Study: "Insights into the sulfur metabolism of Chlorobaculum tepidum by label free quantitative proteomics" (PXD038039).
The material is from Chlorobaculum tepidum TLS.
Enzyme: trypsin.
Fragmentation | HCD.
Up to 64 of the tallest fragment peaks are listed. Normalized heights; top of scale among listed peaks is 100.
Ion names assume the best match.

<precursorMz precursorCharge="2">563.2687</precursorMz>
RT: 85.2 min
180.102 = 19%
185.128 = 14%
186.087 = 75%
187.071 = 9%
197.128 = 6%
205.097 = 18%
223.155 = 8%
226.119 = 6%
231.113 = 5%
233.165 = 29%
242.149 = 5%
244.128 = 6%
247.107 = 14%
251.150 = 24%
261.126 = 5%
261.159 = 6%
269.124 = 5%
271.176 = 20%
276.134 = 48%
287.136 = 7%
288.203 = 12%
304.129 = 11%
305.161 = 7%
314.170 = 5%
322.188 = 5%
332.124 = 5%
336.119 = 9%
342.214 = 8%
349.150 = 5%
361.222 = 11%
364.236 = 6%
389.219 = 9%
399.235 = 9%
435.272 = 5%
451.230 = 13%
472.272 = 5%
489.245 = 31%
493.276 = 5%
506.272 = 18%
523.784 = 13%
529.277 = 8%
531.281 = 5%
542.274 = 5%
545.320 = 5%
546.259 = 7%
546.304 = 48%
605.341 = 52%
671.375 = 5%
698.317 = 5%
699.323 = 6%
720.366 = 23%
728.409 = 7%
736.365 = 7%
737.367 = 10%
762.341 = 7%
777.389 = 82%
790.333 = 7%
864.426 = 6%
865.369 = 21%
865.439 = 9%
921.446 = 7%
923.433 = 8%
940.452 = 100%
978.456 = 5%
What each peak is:
| m/z | ion |
|---|---|
| 186.087 | b2 |
| 271.176 | y2-NH3 |
| 288.203 | y2 |
| 332.124 | b3-NH3 |
| 336.119 | int. YGD |
| 349.150 | b3 |
| 489.245 | y3-NH3 |
| 506.272 | y3 |
| 546.259 | int. DVW(diox)I |
| 605.341 | y4 |
| 720.366 | y5 |
| 777.389 | y6 |
| 923.433 | y7-NH3 |
| 940.452 | y7 |
Interpretation: GQYGDVW(diox)IR
Reliability: fairly high, 90%
Molecular formula: C50H72N14O16
Precursor error: -2.0 ppm
Bond coverage: 6 of 8
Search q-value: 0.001
Protein's organism: Chlorobaculum tepidum
Observed mass: 1124.523 Da